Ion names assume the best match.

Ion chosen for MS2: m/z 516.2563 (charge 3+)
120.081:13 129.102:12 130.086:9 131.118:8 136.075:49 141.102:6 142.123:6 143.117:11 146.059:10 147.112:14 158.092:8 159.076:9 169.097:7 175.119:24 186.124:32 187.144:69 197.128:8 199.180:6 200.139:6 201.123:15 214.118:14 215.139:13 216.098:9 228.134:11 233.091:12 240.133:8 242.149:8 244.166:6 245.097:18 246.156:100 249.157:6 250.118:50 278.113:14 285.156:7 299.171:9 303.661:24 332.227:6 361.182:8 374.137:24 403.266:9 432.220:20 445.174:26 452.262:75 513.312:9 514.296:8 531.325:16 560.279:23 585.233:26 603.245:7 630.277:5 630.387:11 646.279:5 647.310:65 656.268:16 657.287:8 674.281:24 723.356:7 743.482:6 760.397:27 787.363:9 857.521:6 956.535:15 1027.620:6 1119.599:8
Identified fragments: 175.119 [y1+ +R]; 246.156 [y2+ +A]; 361.182 [y3+ +D]; 432.220 [y4+ +A]; 560.279 [y5+ +Q]; 647.310 [y6+ +S]; 760.397 [y7+ +L]; 245.097 [b2+ +PM[Oxidation]]; 374.137 [b3+ +E]; 445.174 [b4+ +A]; 603.245 [b6+ +AS]; 674.281 [b7+ +A]; 787.363 [b8+ +I]; 158.092 [y1-NH3+]; 630.277 [y6-NH3+]; 585.233 [b6-H2O+]; 656.268 [b7-H2O+]
ID: PM[Oxidation]EAASAILSQADAR [almost certain, 99%]
Modified residues: oxidation on M2
Formula: C63H107N19O24S
Calculated monoisotopic mass: 1545.7457 Da
Precursor error: +0.9 ppm
Explained intensity: 39%
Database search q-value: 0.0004
Organism: Homo sapiens
Measured neutral mass: 1545.747 Da

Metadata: Species in the dataset: Caenorhabditis elegans and Homo sapiens. Digestion enzyme: trypsin. The spectra come from Q Exactive HF, and fragmentation was by HCD.